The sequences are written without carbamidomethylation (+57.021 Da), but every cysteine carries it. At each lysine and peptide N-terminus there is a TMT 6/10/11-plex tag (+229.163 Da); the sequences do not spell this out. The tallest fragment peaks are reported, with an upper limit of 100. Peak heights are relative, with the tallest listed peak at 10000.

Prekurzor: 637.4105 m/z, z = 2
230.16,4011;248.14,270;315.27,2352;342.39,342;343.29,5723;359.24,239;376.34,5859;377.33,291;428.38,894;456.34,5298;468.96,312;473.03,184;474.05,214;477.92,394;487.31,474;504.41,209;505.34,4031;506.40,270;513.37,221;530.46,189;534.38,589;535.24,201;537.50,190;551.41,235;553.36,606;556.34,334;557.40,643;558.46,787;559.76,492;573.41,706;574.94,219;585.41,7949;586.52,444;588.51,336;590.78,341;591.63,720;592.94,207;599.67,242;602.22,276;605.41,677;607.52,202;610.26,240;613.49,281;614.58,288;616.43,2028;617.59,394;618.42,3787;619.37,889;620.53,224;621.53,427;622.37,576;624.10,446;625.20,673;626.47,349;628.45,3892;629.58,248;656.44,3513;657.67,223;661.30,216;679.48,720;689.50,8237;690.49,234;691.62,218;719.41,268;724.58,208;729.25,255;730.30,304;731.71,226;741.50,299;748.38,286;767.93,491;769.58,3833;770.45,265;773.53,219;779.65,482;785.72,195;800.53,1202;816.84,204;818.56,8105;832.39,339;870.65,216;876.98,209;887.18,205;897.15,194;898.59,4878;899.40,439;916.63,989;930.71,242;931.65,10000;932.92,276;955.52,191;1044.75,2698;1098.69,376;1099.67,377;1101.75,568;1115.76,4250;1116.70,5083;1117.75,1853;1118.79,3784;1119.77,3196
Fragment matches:
y1 +K	376.34
y2 +E	505.34
y3 +L	618.42
y4 +A	689.50
y5 +E	818.56
y6 +I	931.65
b1 +L	343.29
b2 +I	456.34
b3 +E	585.41
b4 +A	656.44
b5 +L	769.58
b6 +E	898.59
y1-NH3	359.24
y2-H2O	487.31
y5-H2O	800.53
a1	315.27
a2	428.38
a3	557.40
precursor-H2O^2	628.45
y1 iso1	377.33
y2 iso1	506.40
b3 iso1	586.52
y3 iso1	619.37
y4 iso1	690.49
b5 iso1	770.45
b6 iso1	899.40
Top candidate: LIEALEK, probability 90% or LLEALEK, probability 10%
Modified residues: only the fixed ones | Calculated monoisotopic mass: 1272.8059 Da | Mass error: +0.4 ppm | Share of listed intensity explained: 63% | Precursor neutral mass: 1272.806 Da

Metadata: The material is from Homo sapiens. The sample: run type: fraction series; strain: Jurkat; material: cells; health: T-cell acute lymphoblastic leukemia cell line; time: 4 hours; tmt channels: vehicle (DMSO) x3, ALV1 1 µM, ALV2 1 µM; fraction: 15. Enzymatic digestion was performed using trypsin. Tandem mass spectra were obtained on Orbitrap Fusion Lumos by means of CID fragmentation. Expect fragment mass errors of up to 0.5 m/z.